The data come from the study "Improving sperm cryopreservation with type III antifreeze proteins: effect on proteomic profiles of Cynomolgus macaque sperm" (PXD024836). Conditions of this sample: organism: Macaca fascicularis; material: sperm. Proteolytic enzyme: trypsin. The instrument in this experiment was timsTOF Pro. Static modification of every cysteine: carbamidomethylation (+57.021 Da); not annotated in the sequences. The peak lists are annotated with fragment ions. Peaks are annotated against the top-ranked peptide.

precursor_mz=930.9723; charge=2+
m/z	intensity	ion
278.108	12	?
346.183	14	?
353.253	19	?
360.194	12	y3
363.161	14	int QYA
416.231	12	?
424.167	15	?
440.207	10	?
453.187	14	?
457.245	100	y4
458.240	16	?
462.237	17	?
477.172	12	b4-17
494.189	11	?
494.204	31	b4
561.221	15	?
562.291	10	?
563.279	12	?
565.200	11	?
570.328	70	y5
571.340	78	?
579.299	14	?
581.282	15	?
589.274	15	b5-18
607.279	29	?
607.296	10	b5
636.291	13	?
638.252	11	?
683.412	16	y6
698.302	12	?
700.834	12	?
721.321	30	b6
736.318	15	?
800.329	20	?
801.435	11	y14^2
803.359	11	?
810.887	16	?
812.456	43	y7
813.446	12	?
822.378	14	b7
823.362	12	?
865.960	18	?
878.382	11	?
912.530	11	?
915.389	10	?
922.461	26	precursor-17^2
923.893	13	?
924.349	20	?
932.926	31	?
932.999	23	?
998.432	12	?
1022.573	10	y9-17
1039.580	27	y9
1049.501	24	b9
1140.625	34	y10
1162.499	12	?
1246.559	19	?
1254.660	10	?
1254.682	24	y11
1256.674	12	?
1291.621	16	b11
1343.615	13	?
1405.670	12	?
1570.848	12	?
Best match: MQYALNTQVEILPQGR
Est. probability: 0.99
Runners-up: none close
Modified residues: none
Molecular formula: C81H133N23O25S
Precursor error: -14.1 ppm
Backbone bonds with an ion: 10 of 15
Measured neutral mass: 1859.930 Da